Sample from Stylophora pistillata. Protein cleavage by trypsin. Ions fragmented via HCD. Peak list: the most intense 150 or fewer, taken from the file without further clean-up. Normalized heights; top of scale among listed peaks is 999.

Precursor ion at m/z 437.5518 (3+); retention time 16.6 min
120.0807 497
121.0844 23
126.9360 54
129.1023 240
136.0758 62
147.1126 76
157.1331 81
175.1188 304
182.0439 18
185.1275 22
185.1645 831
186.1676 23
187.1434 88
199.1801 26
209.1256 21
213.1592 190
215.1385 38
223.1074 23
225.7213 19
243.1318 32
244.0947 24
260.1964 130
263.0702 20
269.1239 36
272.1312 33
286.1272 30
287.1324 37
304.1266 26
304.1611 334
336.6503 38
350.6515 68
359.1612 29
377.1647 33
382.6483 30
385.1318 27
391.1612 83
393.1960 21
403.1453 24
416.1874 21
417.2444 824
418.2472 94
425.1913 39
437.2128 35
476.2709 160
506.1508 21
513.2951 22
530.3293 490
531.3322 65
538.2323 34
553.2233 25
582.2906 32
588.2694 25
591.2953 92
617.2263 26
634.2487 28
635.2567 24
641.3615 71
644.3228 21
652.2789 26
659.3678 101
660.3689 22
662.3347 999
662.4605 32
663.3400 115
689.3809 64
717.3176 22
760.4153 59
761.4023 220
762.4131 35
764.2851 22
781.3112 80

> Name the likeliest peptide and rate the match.
- FKDM[+15.9949]NELIER | 0.99

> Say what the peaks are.
175.1188 y1+ +R; 304.1611 y2+ +E; 417.2444 y3+ +I; 209.1256 y3++; 530.3293 y4+ +L; 659.3678 y5+ +E; 582.2906 y9++; 538.2323 b4+; 652.2789 b5+ +N; 781.3112 b6+ +E; 391.1612 b6++; 287.1324 y2-NH3+; 513.2951 y4-NH3+; 641.3615 y5-H2O+; 717.3176 b6-CH4SO+; 764.2851 b6-NH3+; 382.6483 b6-NH3++; 215.1385 internal EL-CO; 243.1318 internal EL; 244.0947 internal NE; 263.0702 internal DM[+15.9949]; 506.1508 internal DM[+15.9949]NE; 120.0807 imm(F); 121.0844 imm(F) M+1; 418.2472 y3+ M+1; 531.3322 y4+ M+1; 660.3689 y5+ M+1

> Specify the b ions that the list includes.
b4, b5 and b6.

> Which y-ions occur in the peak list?
y1, y2, y3, y4, y5 and y9.

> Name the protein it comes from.
Aldehyde dehydrogenase X, mitochondrial (Aldh1b1, A0A2B4RHI1), residues 401 to 410.